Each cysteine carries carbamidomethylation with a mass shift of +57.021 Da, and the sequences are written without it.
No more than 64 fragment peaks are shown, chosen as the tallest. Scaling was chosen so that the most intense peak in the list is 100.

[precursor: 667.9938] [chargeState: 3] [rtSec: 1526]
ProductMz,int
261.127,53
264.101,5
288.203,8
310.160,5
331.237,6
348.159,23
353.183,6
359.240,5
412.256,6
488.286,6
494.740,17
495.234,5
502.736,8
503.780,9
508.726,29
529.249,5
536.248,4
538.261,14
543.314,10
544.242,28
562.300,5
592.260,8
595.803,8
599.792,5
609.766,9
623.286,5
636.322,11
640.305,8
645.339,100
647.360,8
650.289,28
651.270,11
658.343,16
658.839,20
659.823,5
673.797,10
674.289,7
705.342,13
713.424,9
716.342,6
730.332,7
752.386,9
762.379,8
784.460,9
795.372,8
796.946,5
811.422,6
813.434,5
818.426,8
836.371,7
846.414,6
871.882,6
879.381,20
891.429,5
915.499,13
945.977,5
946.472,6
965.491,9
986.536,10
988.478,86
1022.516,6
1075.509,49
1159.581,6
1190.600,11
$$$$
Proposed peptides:
1) YRSEDVEHAMAGLPDALK (99%)
Molecular formula: C86H136N24O29S | Mass error: -1.5 ppm | Share of listed intensity explained: 23% | Backbone bonds with an ion: 11 of 17 | Species: Myxococcus xanthus | Neutral mass: 2000.960 Da
Labelled peaks: {"331.237": "y3", "543.314": "y5", "713.424": "y7", "784.460": "y8", "915.499": "y9", "986.536": "y10", "562.300": "y11(2+)", "536.248": "b4", "651.270": "b5", "879.381": "b7", "508.726": "b8(2+)", "544.242": "b9(2+)", "609.766": "b10(2+)", "673.797": "b12(2+)", "730.332": "b13(2+)", "836.371": "b15(2+)", "871.882": "b16(2+)"}
Another precursor seems to contribute: M[+15.9949]LSPEDMVELR, 2+, precursor 668.32. Ions: b2 261.127, y2 288.203, b3 348.159, y5 647.360, y6 762.379, y7 891.429, y8 988.478, y9 1075.509

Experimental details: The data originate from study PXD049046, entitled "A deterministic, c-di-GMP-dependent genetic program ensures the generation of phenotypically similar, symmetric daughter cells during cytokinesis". Organism(s): Myxococcus xanthus. The protease here was trypsin. Spectra were recorded on Orbitrap Exploris 480 using HCD fragmentation.